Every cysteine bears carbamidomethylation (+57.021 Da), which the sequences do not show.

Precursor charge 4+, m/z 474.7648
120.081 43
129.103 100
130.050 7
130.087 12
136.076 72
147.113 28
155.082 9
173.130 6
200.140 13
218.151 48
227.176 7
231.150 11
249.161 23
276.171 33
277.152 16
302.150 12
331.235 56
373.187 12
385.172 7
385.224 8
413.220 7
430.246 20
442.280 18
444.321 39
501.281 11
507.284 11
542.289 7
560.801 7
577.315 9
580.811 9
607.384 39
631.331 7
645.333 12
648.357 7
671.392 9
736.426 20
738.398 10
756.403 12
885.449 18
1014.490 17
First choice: KFPGFAKPGTEQ[+0.9840]YLLAK - secure
Modifications: deamidation on Q12; Calculated mass: 1895.0193 Da; Precursor error: +5.7 ppm; Intensity explained: 80%; Cleavages seen: 11 of 16; Protein: Sorting nexin-9 (SNX9, Q9Y5X1); Residues whose order the peaks leave open: K1-F2, P3-G4, P8-E11
Marked peaks: 120.081 imm(F), 129.103 y_1-18, 130.087 y_1-17, 136.076 imm(Y), 147.113 y_1, 155.082 int(PG), 200.140 y_2-18, 218.151 y_2, 227.176 int(LL), 276.171 b_2, 302.150 int(FPG), 331.235 y_3, 373.187 int(PGFA), 385.172 int(PGTE), 413.220 b_4-17, 430.246 b_4, 444.321 y_4, 501.281 int(PGFAK), 507.284 b_10-18^2, 560.801 y_10^2, 577.315 b_5, 580.811 b_11^2, 607.384 y_5, 631.331 b_6-17, 645.333 b_12^2, 648.357 b_6, 736.426 y_6

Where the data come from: The sample analysed here came from Homo sapiens. Fragmentation | HCD.